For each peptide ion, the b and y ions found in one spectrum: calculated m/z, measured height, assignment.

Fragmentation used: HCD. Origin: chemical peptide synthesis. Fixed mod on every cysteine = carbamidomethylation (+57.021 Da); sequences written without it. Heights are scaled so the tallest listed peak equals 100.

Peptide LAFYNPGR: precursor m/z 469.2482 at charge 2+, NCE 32
m/z = 175.119; y = 8; ann = y1
m/z = 185.128; y = 33; ann = b2
m/z = 329.193; y = 33; ann = y3
m/z = 332.197; y = 4; ann = b3
m/z = 377.188; y = 3; ann = y6²⁺
m/z = 443.236; y = 48; ann = y4
m/z = 606.299; y = 69; ann = y5
m/z = 753.368; y = 100; ann = y6
m/z = 824.405; y = 46; ann = y7

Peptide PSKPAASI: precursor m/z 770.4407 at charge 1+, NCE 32
m/z = 185.092; y = 7; ann = b2
m/z = 219.134; y = 4; ann = y2
m/z = 290.171; y = 7; ann = y3
m/z = 313.187; y = 31; ann = b3
m/z = 361.208; y = 3; ann = y4
m/z = 458.261; y = 100; ann = y5
m/z = 481.277; y = 6; ann = b5
m/z = 552.314; y = 24; ann = b6
m/z = 586.356; y = 18; ann = y6
m/z = 639.346; y = 13; ann = b7
m/z = 673.388; y = 4; ann = y7

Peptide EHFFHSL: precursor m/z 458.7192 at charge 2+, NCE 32
m/z = 110.071; y = 100; ann = immonium H
m/z = 132.102; y = 28; ann = y1
m/z = 219.134; y = 47; ann = y2
m/z = 267.109; y = 70; ann = b2
m/z = 349.656; y = 24; ann = b5²⁺
m/z = 356.193; y = 49; ann = y3
m/z = 393.172; y = 24; ann = b6²⁺
m/z = 394.198; y = 26; ann = y6²⁺
m/z = 414.177; y = 50; ann = b3
m/z = 503.261; y = 13; ann = y4
m/z = 561.246; y = 13; ann = b4
m/z = 650.330; y = 33; ann = y5
m/z = 698.305; y = 7; ann = b5
m/z = 785.337; y = 4; ann = b6

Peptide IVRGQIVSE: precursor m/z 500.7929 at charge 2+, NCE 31
m/z = 148.060; y = 35; ann = y1
m/z = 213.160; y = 4; ann = b2
m/z = 235.092; y = 100; ann = y2
m/z = 277.674; y = 5; ann = b5²⁺
m/z = 334.161; y = 3; ann = y3
m/z = 334.216; y = 7; ann = b6²⁺
m/z = 369.261; y = 3; ann = b3
m/z = 383.750; y = 3; ann = b7²⁺
m/z = 427.266; y = 6; ann = b8²⁺
m/z = 554.341; y = 27; ann = b5
m/z = 667.425; y = 68; ann = b6
m/z = 766.493; y = 74; ann = b7
m/z = 788.426; y = 4; ann = y7
m/z = 853.525; y = 14; ann = b8
m/z = 887.495; y = 2; ann = y8

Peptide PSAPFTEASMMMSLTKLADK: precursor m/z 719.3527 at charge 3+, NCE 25
m/z = 147.113; y = 5; ann = y1
m/z = 185.092; y = 19; ann = b2
m/z = 256.129; y = 33; ann = b3
m/z = 675.404; y = 5; ann = y6
m/z = 828.904; y = 10; ann = y15²⁺
m/z = 875.520; y = 10; ann = y8
m/z = 902.438; y = 5; ann = y16²⁺
m/z = 950.964; y = 100; ann = y17²⁺
m/z = 986.483; y = 29; ann = y18²⁺
m/z = 1006.560; y = 5; ann = y9
m/z = 1029.999; y = 29; ann = y19²⁺
m/z = 1137.601; y = 5; ann = y10

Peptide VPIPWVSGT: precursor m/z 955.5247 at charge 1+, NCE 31
m/z = 197.128; y = 15; ann = b2
m/z = 310.213; y = 8; ann = b3
m/z = 363.187; y = 9; ann = y4
m/z = 407.265; y = 7; ann = b4
m/z = 549.267; y = 6; ann = y5
m/z = 593.345; y = 20; ann = b5
m/z = 646.320; y = 100; ann = y6
m/z = 692.413; y = 12; ann = b6
m/z = 759.404; y = 8; ann = y7

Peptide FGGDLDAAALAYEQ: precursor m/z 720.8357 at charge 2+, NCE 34
m/z = 147.076; y = 100; ann = y1
m/z = 205.097; y = 4; ann = b2
m/z = 262.119; y = 2; ann = b3
m/z = 276.119; y = 20; ann = y2
m/z = 377.146; y = 15; ann = b4
m/z = 439.182; y = 11; ann = y3
m/z = 490.230; y = 4; ann = b5
m/z = 510.219; y = 4; ann = y4
m/z = 605.257; y = 8; ann = b6
m/z = 676.294; y = 6; ann = b7
m/z = 694.341; y = 2; ann = y6
m/z = 747.331; y = 12; ann = b8
m/z = 818.368; y = 20; ann = b9
m/z = 931.452; y = 6; ann = b10
m/z = 1002.489; y = 4; ann = b11

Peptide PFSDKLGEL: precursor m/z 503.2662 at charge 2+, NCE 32
m/z = 132.102; y = 17; ann = y1
m/z = 245.128; y = 39; ann = b2
m/z = 261.145; y = 3; ann = y2
m/z = 318.166; y = 3; ann = y3
m/z = 332.160; y = 10; ann = b3
m/z = 373.198; y = 2; ann = b7²⁺
m/z = 431.250; y = 5; ann = y4
m/z = 437.719; y = 11; ann = b8²⁺
m/z = 447.187; y = 8; ann = b4
m/z = 559.345; y = 19; ann = y5
m/z = 575.282; y = 8; ann = b5
m/z = 674.372; y = 17; ann = y6
m/z = 688.366; y = 6; ann = b6
m/z = 745.388; y = 4; ann = b7
m/z = 761.404; y = 100; ann = y7
m/z = 874.430; y = 7; ann = b8
m/z = 908.472; y = 68; ann = y8

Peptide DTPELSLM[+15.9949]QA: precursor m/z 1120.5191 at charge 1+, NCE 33
m/z = 217.082; y = 5; ann = b2
m/z = 218.114; y = 34; ann = y2
m/z = 314.135; y = 6; ann = b3
m/z = 365.149; y = 100; ann = y3
m/z = 443.177; y = 38; ann = b4
m/z = 478.233; y = 21; ann = y4
m/z = 556.261; y = 21; ann = b5
m/z = 565.265; y = 8; ann = y5
m/z = 643.293; y = 13; ann = b6
m/z = 678.349; y = 5; ann = y6
m/z = 756.377; y = 6; ann = b7
m/z = 903.413; y = 4; ann = b8
m/z = 904.444; y = 15; ann = y8

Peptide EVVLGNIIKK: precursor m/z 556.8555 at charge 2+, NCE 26
m/z = 147.113; y = 12; ann = y1
m/z = 229.118; y = 64; ann = b2
m/z = 275.208; y = 13; ann = y2
m/z = 328.187; y = 39; ann = b3
m/z = 388.292; y = 6; ann = y3
m/z = 393.266; y = 16; ann = y7²⁺
m/z = 441.271; y = 6; ann = b4
m/z = 442.800; y = 66; ann = y8²⁺
m/z = 492.334; y = 12; ann = y9²⁺
m/z = 501.376; y = 3; ann = y4
m/z = 612.335; y = 1; ann = b6
m/z = 615.419; y = 7; ann = y5
m/z = 672.440; y = 100; ann = y6
m/z = 725.419; y = 5; ann = b7
m/z = 785.524; y = 89; ann = y7
m/z = 838.503; y = 3; ann = b8
m/z = 884.593; y = 84; ann = y8
m/z = 966.598; y = 2; ann = b9

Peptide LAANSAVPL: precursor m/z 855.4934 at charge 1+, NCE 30
m/z = 185.128; y = 28; ann = b2
m/z = 229.155; y = 59; ann = y2
m/z = 256.166; y = 25; ann = b3
m/z = 328.223; y = 24; ann = y3
m/z = 457.241; y = 39; ann = b5
m/z = 528.278; y = 100; ann = b6
m/z = 627.346; y = 75; ann = b7

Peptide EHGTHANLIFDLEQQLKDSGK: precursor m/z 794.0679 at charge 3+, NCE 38
m/z = 147.113; y = 46; ann = y1
m/z = 204.134; y = 25; ann = y2
m/z = 267.109; y = 41; ann = b2
m/z = 291.166; y = 31; ann = y3
m/z = 374.162; y = 100; ann = b7²⁺
m/z = 406.193; y = 35; ann = y4
m/z = 430.704; y = 42; ann = b8²⁺
m/z = 534.288; y = 38; ann = y5
m/z = 562.237; y = 18; ann = b5
m/z = 618.294; y = 14; ann = b11²⁺
m/z = 647.372; y = 29; ann = y6
m/z = 747.317; y = 23; ann = b7
m/z = 860.401; y = 46; ann = b8
m/z = 903.489; y = 17; ann = y8
m/z = 973.485; y = 17; ann = b9
m/z = 1032.532; y = 23; ann = y9
m/z = 1145.616; y = 20; ann = y10
m/z = 1235.580; y = 17; ann = b11
m/z = 1407.711; y = 14; ann = y12

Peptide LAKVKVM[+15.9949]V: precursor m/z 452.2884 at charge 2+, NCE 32
m/z = 118.086; y = 8; ann = y1
m/z = 185.128; y = 54; ann = b2
m/z = 265.122; y = 24; ann = y2
m/z = 313.223; y = 6; ann = b3
m/z = 360.228; y = 67; ann = y6²⁺
m/z = 364.190; y = 21; ann = y3
m/z = 393.749; y = 4; ann = b7²⁺
m/z = 395.746; y = 66; ann = y7²⁺
m/z = 412.292; y = 14; ann = b4
m/z = 492.285; y = 58; ann = y4
m/z = 540.387; y = 3; ann = b5
m/z = 591.353; y = 100; ann = y5
m/z = 639.455; y = 8; ann = b6
m/z = 719.448; y = 78; ann = y6
m/z = 790.486; y = 44; ann = y7

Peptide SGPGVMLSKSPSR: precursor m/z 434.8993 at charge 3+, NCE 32
m/z = 145.061; y = 30; ann = b2
m/z = 175.119; y = 26; ann = y1
m/z = 180.106; y = 8; ann = y3²⁺
m/z = 223.622; y = 6; ann = y4²⁺
m/z = 242.114; y = 2; ann = b3
m/z = 262.151; y = 7; ann = y2
m/z = 287.669; y = 8; ann = y5²⁺
m/z = 299.135; y = 2; ann = b4
m/z = 331.185; y = 12; ann = y6²⁺
m/z = 359.204; y = 71; ann = y3
m/z = 387.727; y = 17; ann = y7²⁺
m/z = 446.236; y = 100; ann = y4
m/z = 453.247; y = 37; ann = y8²⁺
m/z = 502.781; y = 18; ann = y9²⁺
m/z = 531.292; y = 92; ann = y10²⁺
m/z = 574.331; y = 41; ann = y5
m/z = 579.819; y = 38; ann = y11²⁺
m/z = 608.329; y = 5; ann = y12²⁺
m/z = 661.363; y = 83; ann = y6
m/z = 774.447; y = 49; ann = y7
m/z = 905.487; y = 33; ann = y8
m/z = 1004.556; y = 2; ann = y9
m/z = 1061.577; y = 8; ann = y10